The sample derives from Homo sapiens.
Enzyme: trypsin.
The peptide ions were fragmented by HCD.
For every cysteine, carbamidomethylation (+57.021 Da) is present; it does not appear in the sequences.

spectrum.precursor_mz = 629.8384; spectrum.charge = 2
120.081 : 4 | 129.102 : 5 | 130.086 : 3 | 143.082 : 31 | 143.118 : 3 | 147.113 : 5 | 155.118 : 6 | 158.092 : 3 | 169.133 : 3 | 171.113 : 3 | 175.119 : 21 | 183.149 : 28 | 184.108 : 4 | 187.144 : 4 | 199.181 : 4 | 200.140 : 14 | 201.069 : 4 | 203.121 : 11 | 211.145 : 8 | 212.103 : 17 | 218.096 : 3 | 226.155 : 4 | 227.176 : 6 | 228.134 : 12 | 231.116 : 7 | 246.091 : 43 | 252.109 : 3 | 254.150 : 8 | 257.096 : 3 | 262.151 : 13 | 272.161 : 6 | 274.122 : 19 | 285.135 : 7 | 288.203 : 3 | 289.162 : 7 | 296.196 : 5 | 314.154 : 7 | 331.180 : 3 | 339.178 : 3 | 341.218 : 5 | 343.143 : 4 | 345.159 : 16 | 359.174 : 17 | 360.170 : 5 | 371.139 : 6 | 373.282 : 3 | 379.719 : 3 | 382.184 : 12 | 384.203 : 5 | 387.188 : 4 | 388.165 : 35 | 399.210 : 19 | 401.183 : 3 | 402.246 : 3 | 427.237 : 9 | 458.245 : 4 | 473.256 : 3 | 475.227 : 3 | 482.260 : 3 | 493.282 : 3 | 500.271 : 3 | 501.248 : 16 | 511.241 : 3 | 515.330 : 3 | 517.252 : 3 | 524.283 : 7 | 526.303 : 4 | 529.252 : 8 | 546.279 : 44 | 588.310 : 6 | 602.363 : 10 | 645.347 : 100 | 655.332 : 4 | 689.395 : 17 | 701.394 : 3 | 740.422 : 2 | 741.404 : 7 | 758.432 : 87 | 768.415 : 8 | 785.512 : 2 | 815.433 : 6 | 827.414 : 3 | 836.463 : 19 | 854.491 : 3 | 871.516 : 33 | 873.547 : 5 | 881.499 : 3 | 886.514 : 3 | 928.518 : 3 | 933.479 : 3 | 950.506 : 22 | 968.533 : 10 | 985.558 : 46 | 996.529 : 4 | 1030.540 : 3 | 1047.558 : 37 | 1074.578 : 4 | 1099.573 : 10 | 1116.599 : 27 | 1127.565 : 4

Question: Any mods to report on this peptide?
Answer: Yes, namely carbamylation on the N-terminus.

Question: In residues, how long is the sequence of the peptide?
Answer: The peptide has 10 residues.

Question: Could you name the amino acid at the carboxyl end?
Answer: That is arginine (R).

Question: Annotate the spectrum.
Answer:
- y1 +R, 175.119
- y2 +S, 262.151
- y3 +H, 399.210
- y4 +F, 546.279
- y5 +V, 645.347
- y6 +I, 758.432
- y6^2, 379.719
- y7 +L, 871.516
- y8 +N, 985.558
- y8^2, 493.282
- y9 +M, 1116.599
- b1 +[Carbamyl]-V, 143.082
- b2 +M, 274.122
- b3 +N, 388.165
- b4 +L, 501.248
- y1-17, 158.092
- y3-17, 382.184
- y4-17, 529.252
- y6-18, 740.422
- y6-17, 741.404
- y7-17, 854.491
- y8-17, 968.533
- y9-17, 1099.573
- b3-17, 371.139
- a3, 360.170
- a4, 473.256
- internal LI-28, 199.181
- internal NL-28, 200.140
- internal MN-28, 218.096
- internal LI, 227.176
- internal NL, 228.134
- internal MN, 246.091
- internal FH, 285.135
- internal NLI, 341.218
- internal MNL, 359.174
- internal VFH, 384.203
- imm(F), 120.081

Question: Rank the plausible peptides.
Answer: [Carbamyl]-VMNLIVFHSR (0.99)

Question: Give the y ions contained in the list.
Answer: y1, y2, y3, y4, y5, y6, y7, y8 and y9.